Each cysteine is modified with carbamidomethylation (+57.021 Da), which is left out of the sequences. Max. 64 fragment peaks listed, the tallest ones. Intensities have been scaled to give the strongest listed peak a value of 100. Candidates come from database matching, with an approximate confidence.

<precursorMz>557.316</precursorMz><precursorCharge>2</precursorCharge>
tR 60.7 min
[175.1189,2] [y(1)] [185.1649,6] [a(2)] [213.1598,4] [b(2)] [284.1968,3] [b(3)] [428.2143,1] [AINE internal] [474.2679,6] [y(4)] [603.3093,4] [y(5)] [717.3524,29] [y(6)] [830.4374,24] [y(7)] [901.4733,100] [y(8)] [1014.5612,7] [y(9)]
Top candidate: VIAINEAIDR [0.99]
Molecular formula: C48H84N14O16 | Share of listed intensity explained: 100% | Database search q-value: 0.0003 | Organism: Homo sapiens | Cleavage: one end was not made by the enzyme | Stretches of unproven order: A7-D9

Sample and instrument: Sample source (organism): Homo sapiens. Decellularized tissue sections; ECM enriched, solubilized in 8 M urea, reduced, alkylated, Lys-C and trypsin digested; label-free nanoUPLC-MS/MS (Orbitrap), Mascot search. Recorded for this sample: clinical group: ovarian cancer metastasis; extract: ECM enrichment, urea solubilization, trypsin digest. Protease for the digest: trypsin. Data acquired on Q Exactive.